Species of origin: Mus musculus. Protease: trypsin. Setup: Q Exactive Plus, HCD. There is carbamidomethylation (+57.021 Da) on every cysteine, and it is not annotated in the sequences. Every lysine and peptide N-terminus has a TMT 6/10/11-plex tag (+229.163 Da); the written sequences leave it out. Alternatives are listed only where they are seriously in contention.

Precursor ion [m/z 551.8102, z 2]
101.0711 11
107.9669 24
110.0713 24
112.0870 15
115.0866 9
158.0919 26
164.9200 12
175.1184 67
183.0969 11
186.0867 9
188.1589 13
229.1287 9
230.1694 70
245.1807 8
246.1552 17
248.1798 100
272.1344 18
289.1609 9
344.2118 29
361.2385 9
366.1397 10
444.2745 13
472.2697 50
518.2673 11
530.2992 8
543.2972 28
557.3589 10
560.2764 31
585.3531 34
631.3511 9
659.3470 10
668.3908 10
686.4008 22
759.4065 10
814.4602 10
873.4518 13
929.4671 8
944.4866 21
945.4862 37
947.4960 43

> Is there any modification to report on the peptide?
No, nothing to report.

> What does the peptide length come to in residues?
7 residues long.

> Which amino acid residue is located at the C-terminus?
R (arginine).

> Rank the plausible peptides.
  NQLTQNR | 99%

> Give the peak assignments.
tag ion (230.17), y1 (175.12), b2 (472.27), b3 (585.35), b1 (344.21), parent-17^2+ (543.30), y1-17 (158.09), b4 (686.40), y2-17 (272.13), R-17 immonium (112.09), a2 (444.27), Q immonium (101.07), y4 (518.27), b4-18 (668.39), a3 (557.36), b5 (814.46), y6 (759.41), y2 (289.16), y5 (631.35)

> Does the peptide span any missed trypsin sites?
No site was missed.

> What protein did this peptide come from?
Metastasis-associated protein MTA2 (Mta2, Q9R190), residues 545 to 551.